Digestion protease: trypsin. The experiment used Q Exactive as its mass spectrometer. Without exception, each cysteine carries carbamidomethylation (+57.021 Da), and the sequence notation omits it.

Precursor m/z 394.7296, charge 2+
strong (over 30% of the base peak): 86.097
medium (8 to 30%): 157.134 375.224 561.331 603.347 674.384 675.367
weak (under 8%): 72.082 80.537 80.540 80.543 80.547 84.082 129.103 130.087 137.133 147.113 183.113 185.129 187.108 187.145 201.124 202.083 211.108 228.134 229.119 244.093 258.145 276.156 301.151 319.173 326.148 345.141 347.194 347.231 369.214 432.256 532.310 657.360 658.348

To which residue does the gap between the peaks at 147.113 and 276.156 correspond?
For a gap of 129.043, the match is glutamate (E), with residue mass 129.043.

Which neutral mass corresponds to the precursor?
787.445 Da, calculated as (m/z − 1.00728) × 2.

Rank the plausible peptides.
{"LNSVVEK": "99%"}

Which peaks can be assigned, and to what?
y1	147.113
y2	276.156
y3	375.224
y6	675.367
b2	228.134
y1-18	129.103
y1-17	130.087
y2-18	258.145
y6-18	657.360
y6-17	658.348
b2-17	211.108
internal SV	187.108
internal VE-28	201.124
internal NS	202.083
internal VE	229.119
internal NSV	301.151
imm(V)	72.082
imm(K-17)	84.082
imm(L/I)	86.097
Probable second peptide in the scan: LAAGQSIK/2 at m/z 394.24, with b2 185.129, y3 347.231, y5 532.310, y6 603.347, y7 674.384